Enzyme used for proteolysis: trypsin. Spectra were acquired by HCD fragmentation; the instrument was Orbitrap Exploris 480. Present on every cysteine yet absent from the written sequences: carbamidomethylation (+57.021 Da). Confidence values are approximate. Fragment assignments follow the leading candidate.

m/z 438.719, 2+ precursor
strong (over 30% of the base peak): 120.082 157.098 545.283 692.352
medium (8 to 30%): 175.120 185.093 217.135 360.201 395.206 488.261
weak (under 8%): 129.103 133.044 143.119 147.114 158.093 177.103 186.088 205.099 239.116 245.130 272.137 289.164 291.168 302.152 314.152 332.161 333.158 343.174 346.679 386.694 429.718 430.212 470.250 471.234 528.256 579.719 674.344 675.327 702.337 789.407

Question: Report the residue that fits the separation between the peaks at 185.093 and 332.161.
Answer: With a residue mass of 147.068, phenylalanine (F) matches the gap of 147.068.

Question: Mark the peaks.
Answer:
120.082: imm. F
157.098: a(2)
158.093: y(1)-NH3
175.120: y(1)
177.103: int. FG-CO
185.093: b(2)
186.088: int. GQ
205.099: int. FG
217.135: int. PF-CO
245.130: int. PF
272.137: y(2)-NH3
289.164: y(2)
302.152: int. PFG
314.152: b(3)-H2O
332.161: b(3)
333.158: int. FGQ
343.174: y(3)-NH3
346.679: y(6)²⁺
360.201: y(3)
386.694: y(7)-NH3²⁺
395.206: y(7)²⁺
429.718: parent-H2O²⁺
430.212: parent-NH3²⁺
470.250: y(4)-H2O
471.234: y(4)-NH3
488.261: y(4)
528.256: y(5)-NH3
545.283: y(5)
675.327: y(6)-NH3
692.352: y(6)
789.407: y(7)

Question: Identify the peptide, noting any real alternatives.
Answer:
1. SPFGQANR - firm, 99%

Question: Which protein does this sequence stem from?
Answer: Protein PRRC2C-like (LOC113493000, A0A7E5VE28), residues 1152 to 1159.

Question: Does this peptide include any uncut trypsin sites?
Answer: No missed cleavages.

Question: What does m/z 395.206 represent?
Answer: At m/z 395.206 the ion is y(7)²⁺, which denotes the last 7 residues (PFGQANR), charge 2+.